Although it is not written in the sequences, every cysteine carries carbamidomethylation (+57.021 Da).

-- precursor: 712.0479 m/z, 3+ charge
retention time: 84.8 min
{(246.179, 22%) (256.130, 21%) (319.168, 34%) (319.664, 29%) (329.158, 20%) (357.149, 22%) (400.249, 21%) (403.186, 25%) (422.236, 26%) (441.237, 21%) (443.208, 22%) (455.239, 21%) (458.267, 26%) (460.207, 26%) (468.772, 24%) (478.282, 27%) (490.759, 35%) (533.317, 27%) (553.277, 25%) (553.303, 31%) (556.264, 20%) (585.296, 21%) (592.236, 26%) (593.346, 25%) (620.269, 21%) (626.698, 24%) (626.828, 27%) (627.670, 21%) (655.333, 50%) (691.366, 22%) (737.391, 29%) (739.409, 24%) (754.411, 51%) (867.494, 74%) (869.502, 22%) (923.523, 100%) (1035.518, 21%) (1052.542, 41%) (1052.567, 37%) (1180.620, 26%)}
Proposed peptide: PSGNLVSVLSGAEGSFVSSLVK
Match confidence: 90%
Other possibilities: nothing close
PTMs: none | Theoretical neutral mass: 2133.1317 Da | Share of listed intensity explained: 37% | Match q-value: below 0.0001 | From protein: Regenerating islet-derived protein 3-alpha (REG3A, Q06141) | Species: Homo sapiens | Neutral mass: 2133.122 Da
Explained peaks: {"y2": 246.179, "y9": 923.523, "y10": 1052.567, "y12": 1180.620, "b7": 655.333, "b8": 754.411, "b9": 867.494, "y10-NH3": 1035.518, "y11-H2O²⁺": 553.303, "b8-NH3": 737.391}

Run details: The analysed material came from Homo sapiens. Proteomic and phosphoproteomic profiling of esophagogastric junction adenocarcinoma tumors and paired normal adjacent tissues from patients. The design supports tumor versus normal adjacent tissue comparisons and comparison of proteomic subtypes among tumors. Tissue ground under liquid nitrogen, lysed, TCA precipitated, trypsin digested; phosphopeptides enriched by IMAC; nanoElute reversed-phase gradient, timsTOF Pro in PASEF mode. Recorded for this sample: material: esophagogastric junction tissue. Cleavage enzyme: trypsin.